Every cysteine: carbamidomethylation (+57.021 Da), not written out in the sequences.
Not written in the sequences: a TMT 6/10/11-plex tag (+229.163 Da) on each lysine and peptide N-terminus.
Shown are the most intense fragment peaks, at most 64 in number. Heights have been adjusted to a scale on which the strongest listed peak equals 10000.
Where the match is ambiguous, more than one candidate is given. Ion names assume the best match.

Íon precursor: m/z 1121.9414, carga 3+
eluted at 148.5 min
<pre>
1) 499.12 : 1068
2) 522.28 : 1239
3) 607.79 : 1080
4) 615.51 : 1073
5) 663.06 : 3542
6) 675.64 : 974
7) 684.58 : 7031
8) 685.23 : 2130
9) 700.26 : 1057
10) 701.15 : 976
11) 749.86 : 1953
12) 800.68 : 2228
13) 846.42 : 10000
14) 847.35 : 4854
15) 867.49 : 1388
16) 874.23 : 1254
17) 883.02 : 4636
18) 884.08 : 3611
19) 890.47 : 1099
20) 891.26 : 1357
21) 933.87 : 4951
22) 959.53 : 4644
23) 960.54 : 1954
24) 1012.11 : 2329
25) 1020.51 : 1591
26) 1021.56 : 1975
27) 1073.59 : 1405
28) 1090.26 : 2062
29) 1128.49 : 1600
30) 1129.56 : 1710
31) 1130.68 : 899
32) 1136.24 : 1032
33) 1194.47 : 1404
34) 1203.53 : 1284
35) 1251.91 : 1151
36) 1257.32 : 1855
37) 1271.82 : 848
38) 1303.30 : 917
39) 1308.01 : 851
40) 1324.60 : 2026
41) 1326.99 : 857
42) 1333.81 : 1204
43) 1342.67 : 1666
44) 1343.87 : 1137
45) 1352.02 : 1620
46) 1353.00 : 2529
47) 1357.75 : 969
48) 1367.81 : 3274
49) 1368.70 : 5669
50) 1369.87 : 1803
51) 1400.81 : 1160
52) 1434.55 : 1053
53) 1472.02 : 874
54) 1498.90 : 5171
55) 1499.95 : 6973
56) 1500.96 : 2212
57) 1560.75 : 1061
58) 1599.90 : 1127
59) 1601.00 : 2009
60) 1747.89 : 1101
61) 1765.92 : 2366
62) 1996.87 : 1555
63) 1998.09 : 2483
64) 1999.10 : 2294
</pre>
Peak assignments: y7+ 846.42; y8+ +L 959.53; y12+ 1367.81; y12++ 684.58; y16++ 883.02; y17++ +T 933.87; b9++ 615.51; b12+ +LGV 1498.90; b13+ +T 1599.90; b13++ 800.68; b21++ 1203.53; b24++ +LPS 1352.02; y16-NH3+ 1747.89; b21-H2O++ 1194.47; b10+ or b24-H2O++ 1342.67; y7+ 13C 847.35; y8+ 13C 960.54
First choice: LLTDTLELTLGVTPEGNPPTLLPSQETER (probable)
Theoretical neutral mass: 3362.8024 Da
Precursor mass error: -0.0 ppm
Share of listed intensity explained: 41%
Bond coverage: 7 of 28
Protein match: Isoform 4 of Chaperone Ric-8A (RIC8A, Q9NPQ8-4)
Residues: 191-219
Species: Homo sapiens
Precursor neutral mass: 3362.802 Da
Stretches of unproven order: L1-T9, L10-V12, P14-N17, P18-L21, P23-S24, Q25-R29

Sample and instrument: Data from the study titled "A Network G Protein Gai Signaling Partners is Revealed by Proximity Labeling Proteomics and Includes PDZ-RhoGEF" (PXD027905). Source species: Homo sapiens. Protein cleavage by trypsin. The fragmentation method was CID, and the measurements were made on Orbitrap Fusion. MS2 resolution: low (0.5 m/z tolerance).